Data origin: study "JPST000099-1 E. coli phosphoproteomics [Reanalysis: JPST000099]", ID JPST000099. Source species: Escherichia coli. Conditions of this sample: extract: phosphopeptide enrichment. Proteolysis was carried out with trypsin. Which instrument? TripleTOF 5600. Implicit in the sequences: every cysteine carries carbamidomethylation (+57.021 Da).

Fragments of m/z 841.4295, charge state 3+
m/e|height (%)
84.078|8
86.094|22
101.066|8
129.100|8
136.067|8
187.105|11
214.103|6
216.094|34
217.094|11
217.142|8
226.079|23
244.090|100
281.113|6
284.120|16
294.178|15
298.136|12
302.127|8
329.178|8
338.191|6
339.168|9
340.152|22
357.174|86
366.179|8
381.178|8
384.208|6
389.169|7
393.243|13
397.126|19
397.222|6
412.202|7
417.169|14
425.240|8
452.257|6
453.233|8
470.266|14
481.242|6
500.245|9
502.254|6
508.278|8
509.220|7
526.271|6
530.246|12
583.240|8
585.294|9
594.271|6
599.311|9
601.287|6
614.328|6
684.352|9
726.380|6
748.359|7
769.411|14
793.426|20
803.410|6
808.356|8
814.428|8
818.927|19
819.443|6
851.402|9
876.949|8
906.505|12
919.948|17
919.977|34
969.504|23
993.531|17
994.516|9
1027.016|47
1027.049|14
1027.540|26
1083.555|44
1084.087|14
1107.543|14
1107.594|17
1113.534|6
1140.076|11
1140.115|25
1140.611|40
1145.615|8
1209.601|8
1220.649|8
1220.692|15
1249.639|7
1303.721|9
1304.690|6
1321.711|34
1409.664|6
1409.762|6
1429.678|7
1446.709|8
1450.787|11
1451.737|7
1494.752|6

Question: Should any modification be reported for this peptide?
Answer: None.

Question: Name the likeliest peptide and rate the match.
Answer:
* NELLDVSDVSETINSIREDVFK - 99%

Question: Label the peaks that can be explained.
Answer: 294.178 = y2+, 393.243 = y3+, 508.278 = y4+, 793.426 = y6+, 906.505 = y7+, 993.531 = y8+, 1107.594 = y9+, 1220.649 = y10+, 1321.711 = y11+, 769.411 = y13++, 818.927 = y14++, 919.948 = y16++, 969.504 = y17++, 1027.016 = y18++, 1083.555 = y19++, 1140.076 = y20++, 803.410 = y21+++, 244.090 = b2+, 357.174 = b3+, 470.266 = b4+, 585.294 = b5+, 684.352 = b6+, 1303.721 = y11-H2O+, 1304.690 = y11-NH3+, 226.079 = b2-H2O+, 339.168 = b3-H2O+, 340.152 = b3-NH3+, 452.257 = b4-H2O+, 453.233 = b4-NH3+, 216.094 = a2+, 329.178 = a3+, 389.169 = internal SDVS, 500.245 = internal REDV, 86.094 = imm. L/I